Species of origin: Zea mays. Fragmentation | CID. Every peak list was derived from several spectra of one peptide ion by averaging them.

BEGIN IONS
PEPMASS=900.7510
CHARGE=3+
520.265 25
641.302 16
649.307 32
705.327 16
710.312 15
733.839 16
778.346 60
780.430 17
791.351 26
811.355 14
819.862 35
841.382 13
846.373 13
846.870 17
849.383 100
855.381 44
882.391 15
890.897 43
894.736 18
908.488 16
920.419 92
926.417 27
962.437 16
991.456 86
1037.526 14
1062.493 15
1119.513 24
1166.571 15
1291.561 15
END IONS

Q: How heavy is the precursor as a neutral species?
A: Using (m/z − 1.00728) × 3, the mass is 2699.231 Da.

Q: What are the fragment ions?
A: 520.27 -> y5; 649.31 -> y6 +E; 778.35 -> y7 +E; 849.38 -> y8 +A; 920.42 -> y9 +A; 991.46 -> y10 +A; 1062.49 -> y11 +A; 1119.51 -> y12 +G; 1291.56 -> y14 +GD; 710.31 -> y15^2+ +Q; 780.43 -> b7; 908.49 -> b8 +Q; 1037.53 -> b9 +E; 1166.57 -> b10 +E; 641.30 -> b11^2+ +D; 705.33 -> b12^2+ +Q; 733.84 -> b13^2+ +G; 791.35 -> b14^2+ +D; 819.86 -> b15^2+ +G; 855.38 -> b16^2+ +A; 890.90 -> b17^2+ +A; 926.42 -> b18^2+ +A; 811.36 -> b15-NH3^2+; 846.37 -> b16-H2O^2+; 846.87 -> b16-NH3^2+; 882.39 -> b17-NH3^2+; 894.74 -> precursor-H2O^3+

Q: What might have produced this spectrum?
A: ILTHPAFQEEDQGDGAAAAEESANTK
Certainty: firm

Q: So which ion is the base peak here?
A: The signal at m/z 849.383 corresponds to y8, namely the last 8 residues (AEESANTK), charge 1+.

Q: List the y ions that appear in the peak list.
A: y5, y6, y7, y8, y9, y10, y11, y12, y14 and y15.

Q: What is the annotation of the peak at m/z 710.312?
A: m/z 710.312 represents y15^2+, namely the last 15 residues (QGDGAAAAEESANTK), charge 2+.

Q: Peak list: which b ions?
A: b7, b8, b9, b10, b11, b12, b13, b14, b15, b16, b17 and b18.